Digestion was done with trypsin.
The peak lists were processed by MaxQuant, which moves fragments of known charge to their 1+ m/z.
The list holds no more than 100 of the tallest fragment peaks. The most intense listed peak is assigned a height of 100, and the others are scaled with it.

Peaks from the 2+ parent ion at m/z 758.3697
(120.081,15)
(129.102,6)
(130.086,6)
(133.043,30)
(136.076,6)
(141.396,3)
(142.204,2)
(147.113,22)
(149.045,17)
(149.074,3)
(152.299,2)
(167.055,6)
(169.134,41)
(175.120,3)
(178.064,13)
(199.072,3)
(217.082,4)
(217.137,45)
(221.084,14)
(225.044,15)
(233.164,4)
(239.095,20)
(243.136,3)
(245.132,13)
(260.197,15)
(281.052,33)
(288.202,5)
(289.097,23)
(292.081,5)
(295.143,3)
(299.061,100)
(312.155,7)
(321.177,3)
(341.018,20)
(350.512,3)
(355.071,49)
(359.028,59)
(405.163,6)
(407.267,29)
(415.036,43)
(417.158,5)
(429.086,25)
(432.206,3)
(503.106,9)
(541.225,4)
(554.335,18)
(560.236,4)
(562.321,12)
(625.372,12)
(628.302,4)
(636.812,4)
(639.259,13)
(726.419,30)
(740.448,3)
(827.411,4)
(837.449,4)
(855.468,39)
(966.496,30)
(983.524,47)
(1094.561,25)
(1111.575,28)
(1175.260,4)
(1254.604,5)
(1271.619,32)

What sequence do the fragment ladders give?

Neutral precursor mass: 1514.725 Da, from m/z 758.3697 at charge 2+.

Here is the y series, read from the C-terminus and starting from water plus a proton (19.018):
y1 147.113: +128.095 = K
y2 260.197: +113.084 = L/I
y3 407.267: +147.070 = F
y4 554.335: +147.068 = F
y5 625.372: +71.037 = A
y6 726.419: +101.047 = T
y7 855.468: +129.049 = E
y8 983.524: +128.056 = Q
y9 1111.575: +128.051 = Q
y10 1271.619: +160.044 = C(+57.02)
Final y -> MH+: 244.11 = a gap that may be F + P, or L/I + M (this step gives no order)

With a proton (1.007) as the starting point, the b ladder from the N-terminus reads:
b2 245.132: +244.125 = a gap that may be F + P, or L/I + M (this step gives no order)
b3 405.163: +160.031 = C(+57.02)

Together the steps give [gap 244.125]C[+57.0215]QQETAFFLK, with each open stretch written as its mass. Mass does not tell L from I, so L stands for either.

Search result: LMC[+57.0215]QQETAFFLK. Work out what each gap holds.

LM accounts for the 244.125 gap (calc. 244.125).
Total: 1514.726 Da calculated, 1514.725 Da from the precursor.

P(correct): 99%
Annotated peaks:
* 147.113 = y1 +K
* 260.197 = y2 +L
* 407.267 = y3 +F
* 554.335 = y4 +F
* 625.372 = y5 +A
* 726.419 = y6 +T
* 855.468 = y7 +E
* 983.524 = y8 +Q
* 1111.575 = y9 +Q
* 1271.619 = y10 +C[+57.0215]
* 245.132 = b2 +LM
* 405.163 = b3 +C[+57.0215]
* 129.102 = y1-H2O
* 130.086 = y1-NH3
* 837.449 = y7-H2O
* 966.496 = y8-NH3
* 1094.561 = y9-NH3
* 217.137 = a2
* 417.158 = internal C[+57.0215]QQ
* 120.081 = immonium F
* 133.043 = immonium C(cam)